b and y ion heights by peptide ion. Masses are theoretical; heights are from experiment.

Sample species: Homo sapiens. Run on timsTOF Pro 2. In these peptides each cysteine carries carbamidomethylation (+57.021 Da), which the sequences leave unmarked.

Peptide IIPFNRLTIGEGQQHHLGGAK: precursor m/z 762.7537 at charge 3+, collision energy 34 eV
(1030.543, 100) <y19^2>
(516.770, 67) <y10^2>
(982.016, 66) <y18^2>
(360.201, 63) <y7^2>
(424.230, 56) <y8^2>
(609.802, 55) <y12^2>
(445.277, 48) <y5>
(227.175, 48) <b2>
(719.395, 46) <y7>
(1087.085, 41) <y20^2>
(1218.597, 40) <y12>
(921.492, 40) <b16^2>
(1254.720, 36) <b11>
(1439.801, 35) <b13>
(847.453, 34) <y8>
(581.292, 33) <y11^2>
(1032.533, 27) <y10>
(582.336, 23) <y6>
(720.404, 21) <b13^2>
(851.461, 21) <y16^2>
(955.572, 16) <b8>
(1068.656, 8) <b9>

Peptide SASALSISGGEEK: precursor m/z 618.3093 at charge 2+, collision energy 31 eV
(919.473, 100) <y9>
(806.389, 95) <y8>
(606.273, 88) <y6>
(719.357, 72) <y7>
(430.230, 64) <b5>
(462.219, 63) <y4>
(517.262, 50) <b6>
(519.241, 50) <y5>
(1077.542, 49) <y11>
(630.346, 48) <b7>
(717.378, 37) <b8>
(317.146, 37) <b4>
(990.510, 36) <y10>

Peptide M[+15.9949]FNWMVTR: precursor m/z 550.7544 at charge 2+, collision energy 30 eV
(692.355, 100) <y5>
(806.398, 83) <y6>
(375.235, 65) <y3>
(409.154, 64) <b3>
(276.167, 59) <y2>
(506.276, 55) <y4>
(295.111, 41) <b2>
(726.274, 40) <b5>
(595.233, 39) <b4>
(953.466, 16) <y7>

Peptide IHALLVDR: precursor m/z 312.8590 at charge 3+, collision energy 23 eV
(322.187, 100) <b3>
(435.271, 96) <b4>
(251.150, 71) <b2>
(290.146, 52) <y2>
(615.382, 51) <y5>
(389.214, 46) <y3>
(686.420, 34) <y6>
(502.298, 33) <y4>

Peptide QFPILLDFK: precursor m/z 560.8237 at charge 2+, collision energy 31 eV
(845.513, 100) <y7>
(409.208, 89) <y3>
(635.376, 84) <y5>
(974.535, 50) <b8>
(748.460, 38) <y6>
(294.181, 34) <y2>
(522.292, 30) <y4>
(599.355, 28) <b5>
(992.582, 15) <y8>

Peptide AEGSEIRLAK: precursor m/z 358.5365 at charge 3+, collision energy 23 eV
(408.751, 100) <y7^2>
(501.783, 100) <y9^2>
(729.462, 93) <y6>
(464.248, 80) <b9^2>
(258.108, 78) <b3>
(437.261, 74) <y8^2>
(873.515, 74) <y8>
(816.494, 73) <y7>
(587.267, 63) <b6>
(331.234, 59) <y3>
(365.235, 59) <y6^2>
(600.419, 57) <y5>
(487.335, 32) <y4>
(856.452, 20) <b8>

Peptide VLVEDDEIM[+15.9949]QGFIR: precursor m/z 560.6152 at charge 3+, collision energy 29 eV
(620.352, 100) <y5>
(492.293, 75) <y4>
(767.387, 57) <y6>
(800.367, 46) <b7>
(913.451, 37) <b8>
(880.471, 32) <y7>
(1124.541, 31) <y9>
(671.325, 26) <b6>
(1239.567, 17) <y10>

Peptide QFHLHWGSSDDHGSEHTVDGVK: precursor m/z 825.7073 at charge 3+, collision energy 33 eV
(884.447, 100) <y8>
(813.853, 73) <y16^2>
(526.277, 70) <b4>
(640.797, 62) <y12^2>
(663.336, 57) <b5>
(418.230, 55) <y4>
(755.405, 53) <y7>
(1310.555, 52) <b11>
(1028.501, 45) <y10>
(1029.446, 45) <b18^2>
(1086.960, 44) <b19^2>
(413.193, 43) <b3>
(583.283, 43) <y11^2>
(1165.005, 38) <b21^2>
(514.754, 36) <y10^2>
(975.422, 32) <y18^2>
(1031.964, 27) <y19^2>
(1165.560, 21) <y11>
(906.893, 19) <y17^2>
(1195.528, 16) <b10>
(1115.470, 12) <b20^2>
(971.479, 9) <y9>

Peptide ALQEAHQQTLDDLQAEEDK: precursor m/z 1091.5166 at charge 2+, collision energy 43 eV
(1062.459, 100) <y9>
(391.182, 98) <y3>
(832.405, 98) <y7>
(591.262, 90) <y5>
(947.432, 89) <y8>
(1007.490, 59) <b9>
(719.321, 16) <y6>

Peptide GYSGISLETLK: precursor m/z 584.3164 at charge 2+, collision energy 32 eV
(690.403, 100) <y6>
(947.541, 59) <y9>
(490.287, 48) <y4>
(860.509, 40) <y8>
(260.197, 35) <y2>
(361.245, 30) <y3>
(308.124, 30) <b3>
(365.146, 27) <b4>
(603.371, 25) <y5>
(478.230, 21) <b5>
(221.092, 21) <b2>
(803.487, 17) <y7>

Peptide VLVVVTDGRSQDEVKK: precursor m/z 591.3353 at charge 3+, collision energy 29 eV
(780.423, 100) <y14^2>
(730.889, 64) <y13^2>
(681.355, 53) <y12^2>
(503.319, 41) <y4>
(374.276, 37) <y3>
(523.783, 34) <y9^2>
(411.297, 32) <b4>
(836.965, 27) <y15^2>
(989.537, 27) <y8>
(510.365, 26) <b5>
(312.228, 23) <b3>
(1046.559, 21) <y9>
(631.820, 11) <y11^2>
(813.446, 10) <b15^2>